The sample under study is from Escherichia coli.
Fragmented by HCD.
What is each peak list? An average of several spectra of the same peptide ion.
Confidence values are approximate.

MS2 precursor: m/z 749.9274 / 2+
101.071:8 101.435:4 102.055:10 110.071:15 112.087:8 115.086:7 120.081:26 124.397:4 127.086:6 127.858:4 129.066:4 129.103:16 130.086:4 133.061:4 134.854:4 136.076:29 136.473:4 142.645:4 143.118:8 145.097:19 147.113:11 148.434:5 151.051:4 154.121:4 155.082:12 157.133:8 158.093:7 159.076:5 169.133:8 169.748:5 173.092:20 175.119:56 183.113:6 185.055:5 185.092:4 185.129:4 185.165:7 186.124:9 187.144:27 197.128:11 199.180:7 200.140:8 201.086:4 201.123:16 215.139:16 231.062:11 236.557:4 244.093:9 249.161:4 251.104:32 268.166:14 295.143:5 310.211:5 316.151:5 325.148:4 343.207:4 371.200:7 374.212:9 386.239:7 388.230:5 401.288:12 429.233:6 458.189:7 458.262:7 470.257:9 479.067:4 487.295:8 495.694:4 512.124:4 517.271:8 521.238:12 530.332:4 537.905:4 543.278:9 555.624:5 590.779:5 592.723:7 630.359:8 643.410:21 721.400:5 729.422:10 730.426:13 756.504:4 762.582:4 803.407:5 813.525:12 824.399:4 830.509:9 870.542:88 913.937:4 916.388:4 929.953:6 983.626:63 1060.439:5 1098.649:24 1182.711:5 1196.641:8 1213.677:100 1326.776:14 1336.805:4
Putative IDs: {"ATIN(deam)DIGGILELIR": "almost certain"}
Theoretical neutral mass: 1497.8403 Da | Backbone bonds with an ion: 11 of 13 | Protein match: Amino-acid acetyltransferase (argA, P0A6C5) | Protein positions: 301-314 | Protein's organism: Escherichia coli | Residues whose order the peaks leave open: A1-T2
Ion assignments:
102.06  E immonium
112.09  R-NH3 immonium
145.10  a2
155.08  b2-H2O
158.09  y1-NH3
173.09  b2
175.12  y1
187.14  internal TI-CO
197.13  internal TI-H2O
215.14  internal TI
231.06  internal N(deam)D
268.17  b3-H2O
401.29  y3
530.33  y4
643.41  y5
756.50  y6
813.53  y7
870.54  y8
983.63  y9
1098.65  y10
1196.64  y11-NH3
1213.68  y11
1326.78  y12